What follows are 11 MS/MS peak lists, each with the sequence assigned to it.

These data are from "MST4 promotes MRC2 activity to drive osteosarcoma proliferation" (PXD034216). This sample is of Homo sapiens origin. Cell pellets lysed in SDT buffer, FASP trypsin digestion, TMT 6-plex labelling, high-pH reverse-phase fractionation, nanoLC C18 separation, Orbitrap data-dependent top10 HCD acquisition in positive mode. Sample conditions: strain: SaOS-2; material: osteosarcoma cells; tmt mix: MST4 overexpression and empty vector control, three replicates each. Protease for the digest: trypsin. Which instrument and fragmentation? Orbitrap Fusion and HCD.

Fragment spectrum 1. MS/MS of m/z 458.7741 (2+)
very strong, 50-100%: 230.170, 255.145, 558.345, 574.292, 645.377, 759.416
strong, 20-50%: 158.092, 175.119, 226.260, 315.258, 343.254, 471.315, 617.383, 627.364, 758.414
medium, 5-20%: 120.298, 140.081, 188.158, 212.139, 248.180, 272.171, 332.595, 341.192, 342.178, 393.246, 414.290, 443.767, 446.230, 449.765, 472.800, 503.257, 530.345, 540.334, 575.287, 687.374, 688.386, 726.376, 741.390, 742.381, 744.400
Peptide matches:
1) [+229.1629]-IAGSSPR (90%)
2) [+229.1629]-LAGSSPR (5%)
These differ only by I and L, which have the same mass.
Fragment matches (top candidate): 175.12 -> y1+; 272.17 -> y2+; 446.23 -> y4+; 503.26 -> y5+; 574.29 -> y6+; 343.25 -> b1+; 414.29 -> b2+; 471.32 -> b3+; 558.35 -> b4+; 645.38 -> b5+; 158.09 -> y1-NH3+; 255.15 -> y2-NH3+; 341.19 -> y3-H2O+; 342.18 -> y3-NH3+; 540.33 -> b4-H2O+; 627.36 -> b5-H2O+; 315.26 -> a1+; 617.38 -> a5+; 449.77 -> parent-H2O++; 230.17 -> cleaved tag

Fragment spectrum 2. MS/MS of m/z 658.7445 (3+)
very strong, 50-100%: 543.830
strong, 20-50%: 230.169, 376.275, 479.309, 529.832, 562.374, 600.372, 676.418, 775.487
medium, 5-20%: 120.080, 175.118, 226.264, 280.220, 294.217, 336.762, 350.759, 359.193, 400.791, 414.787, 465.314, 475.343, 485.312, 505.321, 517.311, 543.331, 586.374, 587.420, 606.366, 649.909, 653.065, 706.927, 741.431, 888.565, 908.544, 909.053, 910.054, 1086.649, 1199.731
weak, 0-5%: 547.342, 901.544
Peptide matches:
1) [+229.1629]-K[+229.1629]LQEEIVNSVK[+229.1629] (99%)
Source protein: Iron-sulfur clusters transporter ABCB7, mitochondrial (ABCB7, O75027)
Position in protein: 735-745
Fragment matches: 376.28 -> y1+; 475.34 -> y2+; 562.37 -> y3+; 676.42 -> y4+; 775.49 -> y5+; 888.57 -> y6+; 587.42 -> b1+; 294.22 -> b1++; 350.76 -> b2++; 414.79 -> b3++; 479.31 -> b4++; 1086.65 -> b5+; 543.83 -> b5++; 1199.73 -> b6+; 600.37 -> b6++; 649.91 -> b7++; 706.93 -> b8++; 741.43 -> b9-H2O++; 653.07 -> parent-NH3+++; 230.17 -> cleaved tag

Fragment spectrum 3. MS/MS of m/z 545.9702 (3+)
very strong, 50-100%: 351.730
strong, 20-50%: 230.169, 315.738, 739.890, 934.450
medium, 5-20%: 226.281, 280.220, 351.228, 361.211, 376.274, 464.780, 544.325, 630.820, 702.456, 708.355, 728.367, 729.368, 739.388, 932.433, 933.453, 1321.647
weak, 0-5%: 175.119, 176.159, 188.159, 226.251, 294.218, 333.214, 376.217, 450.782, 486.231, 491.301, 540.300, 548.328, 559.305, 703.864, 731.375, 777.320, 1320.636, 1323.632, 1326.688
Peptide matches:
1) [+229.1629]-K[+229.1629]DPEGC[+57.0215]DK[+229.1629] (99%)
Source protein: Nuclear factor NF-kappa-B p105 subunit (NFKB1, P19838)
Position in protein: 441-448
Fragment matches: 376.27 -> y1+; 491.30 -> y2+; 708.36 -> y4+; 934.45 -> y6+; 294.22 -> b1++; 702.46 -> b2+; 351.73 -> b2++; 464.78 -> b4++; 630.82 -> b7++; 540.30 -> parent-NH3+++; 230.17 -> cleaved tag

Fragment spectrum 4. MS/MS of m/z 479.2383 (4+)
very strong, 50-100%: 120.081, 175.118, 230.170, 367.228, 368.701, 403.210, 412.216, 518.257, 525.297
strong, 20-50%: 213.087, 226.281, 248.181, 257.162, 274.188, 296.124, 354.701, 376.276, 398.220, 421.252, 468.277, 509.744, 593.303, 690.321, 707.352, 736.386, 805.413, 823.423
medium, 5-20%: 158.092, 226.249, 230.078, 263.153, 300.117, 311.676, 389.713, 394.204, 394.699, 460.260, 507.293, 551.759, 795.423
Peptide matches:
1) [+229.1629]-HTGPNSPDTANDGFVR (99%)
Fragment matches: 175.12 -> y1+; 274.19 -> y2+; 421.25 -> y3+; 593.30 -> y5+; 707.35 -> y6+; 367.23 -> b1+; 468.28 -> b2+; 525.30 -> b3+; 263.15 -> b3++; 311.68 -> b4++; 736.39 -> b5+; 368.70 -> b5++; 823.42 -> b6+; 412.22 -> b6++; 518.26 -> b8++; 158.09 -> y1-NH3+; 257.16 -> y2-NH3+; 690.32 -> y6-NH3+; 507.29 -> b3-H2O+; 805.41 -> b6-H2O+; 403.21 -> b6-H2O++; 509.74 -> b8-NH3++; 213.09 -> int. PD; 230.08 -> int. ND; 300.12 -> int. SPD; 120.08 -> imm(F); 230.17 -> cleaved tag

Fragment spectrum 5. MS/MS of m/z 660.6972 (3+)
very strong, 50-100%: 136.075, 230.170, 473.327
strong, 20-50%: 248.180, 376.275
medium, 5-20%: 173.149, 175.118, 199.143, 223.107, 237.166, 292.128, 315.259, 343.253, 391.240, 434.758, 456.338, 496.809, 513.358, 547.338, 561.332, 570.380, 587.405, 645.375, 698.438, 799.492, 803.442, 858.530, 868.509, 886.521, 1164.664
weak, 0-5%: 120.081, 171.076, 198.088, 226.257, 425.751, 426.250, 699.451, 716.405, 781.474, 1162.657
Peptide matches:
1) [+229.1629]-LLGGQTSYQSAGDPK[+229.1629] (99%)
Source protein: Supervillin (SVIL, O95425)
Position in protein: 1536-1550
Fragment matches: 376.28 -> y1+; 473.33 -> y2+; 237.17 -> y2++; 645.38 -> y4+; 716.41 -> y5+; 803.44 -> y6+; 343.25 -> b1+; 456.34 -> b2+; 513.36 -> b3+; 570.38 -> b4+; 698.44 -> b5+; 799.49 -> b6+; 886.52 -> b7+; 781.47 -> b6-H2O+; 868.51 -> b7-H2O+; 315.26 -> a1+; 292.13 -> int. YQ; 136.08 -> imm(Y); 230.17 -> cleaved tag

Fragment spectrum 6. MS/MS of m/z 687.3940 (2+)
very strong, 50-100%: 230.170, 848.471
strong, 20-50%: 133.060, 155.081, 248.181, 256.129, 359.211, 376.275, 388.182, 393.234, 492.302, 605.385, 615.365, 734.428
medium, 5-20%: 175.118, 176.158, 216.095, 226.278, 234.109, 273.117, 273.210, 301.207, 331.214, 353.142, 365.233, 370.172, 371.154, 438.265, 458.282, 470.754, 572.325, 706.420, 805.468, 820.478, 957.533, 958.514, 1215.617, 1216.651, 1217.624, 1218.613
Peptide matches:
1) [+229.1629]-AHMMNAIK[+229.1629] (90%)
Source protein: Probable rRNA-processing protein EBP2 (EBNA1BP2, Q99848)
Position in protein: 193-200
Fragment matches: 376.28 -> y1+; 805.47 -> y5+; 301.21 -> b1+; 438.27 -> b2+; 273.21 -> a1+; 230.17 -> cleaved tag

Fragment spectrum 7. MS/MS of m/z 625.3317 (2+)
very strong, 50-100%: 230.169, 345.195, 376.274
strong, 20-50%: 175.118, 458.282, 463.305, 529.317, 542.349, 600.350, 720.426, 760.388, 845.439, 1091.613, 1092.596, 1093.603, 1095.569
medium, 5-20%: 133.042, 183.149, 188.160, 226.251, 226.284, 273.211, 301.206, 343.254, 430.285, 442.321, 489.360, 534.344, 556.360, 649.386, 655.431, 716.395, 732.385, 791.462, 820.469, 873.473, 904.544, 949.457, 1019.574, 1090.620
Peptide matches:
1) [+229.1629]-ALQIMC[+57.0215]ER (90%)
Source protein: Acyl-CoA dehydrogenase family member 11 (ACAD11, Q709F0)
Position in protein: 646-653
Fragment matches: 175.12 -> y1+; 949.46 -> y7+; 301.21 -> b1+; 542.35 -> b3+; 655.43 -> b4+; 273.21 -> a1+; 133.04 -> imm(C(cam)); 230.17 -> cleaved tag

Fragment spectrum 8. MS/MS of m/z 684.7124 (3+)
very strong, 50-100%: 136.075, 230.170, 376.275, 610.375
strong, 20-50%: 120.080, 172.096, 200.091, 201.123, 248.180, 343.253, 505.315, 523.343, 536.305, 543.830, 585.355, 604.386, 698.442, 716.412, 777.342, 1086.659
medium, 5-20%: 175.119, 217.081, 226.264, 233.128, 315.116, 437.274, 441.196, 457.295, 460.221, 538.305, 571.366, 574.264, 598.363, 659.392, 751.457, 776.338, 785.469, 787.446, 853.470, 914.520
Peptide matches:
1) [+229.1629]-IVETDESQGIFVEK[+229.1629] (99%)
Source protein: Adhesion G protein-coupled receptor A3 (ADGRA3, Q8IWK6)
Position in protein: 283-296
Fragment matches: 376.28 -> y1+; 505.32 -> y2+; 604.39 -> y3+; 751.46 -> y4+; 343.25 -> b1+; 571.37 -> b3+; 787.45 -> b5+; 120.08 -> imm(F); 230.17 -> cleaved tag

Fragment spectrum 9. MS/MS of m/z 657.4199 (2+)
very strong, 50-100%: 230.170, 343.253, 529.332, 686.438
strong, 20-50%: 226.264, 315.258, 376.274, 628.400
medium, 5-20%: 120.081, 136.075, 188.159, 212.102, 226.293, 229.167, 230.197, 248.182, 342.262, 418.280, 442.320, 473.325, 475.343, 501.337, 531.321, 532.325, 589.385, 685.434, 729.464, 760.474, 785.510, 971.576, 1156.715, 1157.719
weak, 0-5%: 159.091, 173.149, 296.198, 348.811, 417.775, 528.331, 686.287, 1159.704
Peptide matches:
1) [+229.1629]-IWVPNVK[+229.1629] (99%)
Source protein: POC1 centriolar protein homolog A (POC1A, Q8NBT0)
Position in protein: 87-93
Fragment matches: 376.27 -> y1+; 475.34 -> y2+; 589.39 -> y3+; 686.44 -> y4+; 785.51 -> y5+; 971.58 -> y6+; 343.25 -> b1+; 529.33 -> b2+; 628.40 -> b3+; 315.26 -> a1+; 501.34 -> a2+; 212.10 -> int. PN; 159.09 -> imm(W); 230.17 -> cleaved tag

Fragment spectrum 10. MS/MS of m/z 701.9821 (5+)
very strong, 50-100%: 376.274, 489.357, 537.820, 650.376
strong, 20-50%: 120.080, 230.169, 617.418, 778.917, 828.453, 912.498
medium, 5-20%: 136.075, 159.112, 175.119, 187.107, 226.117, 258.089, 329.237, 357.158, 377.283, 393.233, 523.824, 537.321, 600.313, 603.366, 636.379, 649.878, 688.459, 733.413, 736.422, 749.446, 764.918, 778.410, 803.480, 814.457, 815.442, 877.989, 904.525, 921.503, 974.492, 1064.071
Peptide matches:
1) [+229.1629]-VVEC[+57.0215]K[+229.1629]PQPC[+57.0215]VVSVEGLSSSTTDAQLK[+229.1629] (99%)
Source protein: RNA-binding protein 33 (RBM33, Q96EV2)
Position in protein: 1090-1115
Fragment matches: 376.27 -> y1+; 489.36 -> y2+; 617.42 -> y3+; 688.46 -> y4+; 803.48 -> y5+; 904.53 -> y6+; 329.24 -> b1+; 537.82 -> b5++; 650.38 -> b7++; 778.92 -> b9++; 828.45 -> b10++; 877.99 -> b11++; 921.50 -> b12++; 1064.07 -> b15++; 393.23 -> y5-H2O++; 912.50 -> b12-H2O++; 159.11 -> int. VS-CO; 187.11 -> int. VS; 226.12 -> int. PQ; 258.09 -> int. PC[+57.0215]; 357.16 -> int. PC[+57.0215]V; 230.17 -> cleaved tag

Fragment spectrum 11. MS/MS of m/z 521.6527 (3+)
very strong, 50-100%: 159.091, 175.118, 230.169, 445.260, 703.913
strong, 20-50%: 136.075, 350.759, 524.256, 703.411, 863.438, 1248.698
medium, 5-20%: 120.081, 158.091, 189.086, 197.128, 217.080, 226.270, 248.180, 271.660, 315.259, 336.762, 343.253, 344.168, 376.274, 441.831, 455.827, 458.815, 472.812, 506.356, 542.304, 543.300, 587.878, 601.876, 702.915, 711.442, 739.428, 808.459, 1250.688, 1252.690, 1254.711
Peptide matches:
1) [+229.1629]-LK[+229.1629]PLEYWR (99%)
Source protein: Centromere protein C (CENPC, Q03188)
Position in protein: 745-752
Fragment matches: 175.12 -> y1+; 524.26 -> y3+; 863.44 -> y6+; 343.25 -> b1+; 350.76 -> b2++; 455.83 -> b4++; 601.88 -> b6++; 158.09 -> y1-NH3+; 344.17 -> y2-NH3+; 315.26 -> a1+; 136.08 -> imm(Y); 159.09 -> imm(W); 230.17 -> cleaved tag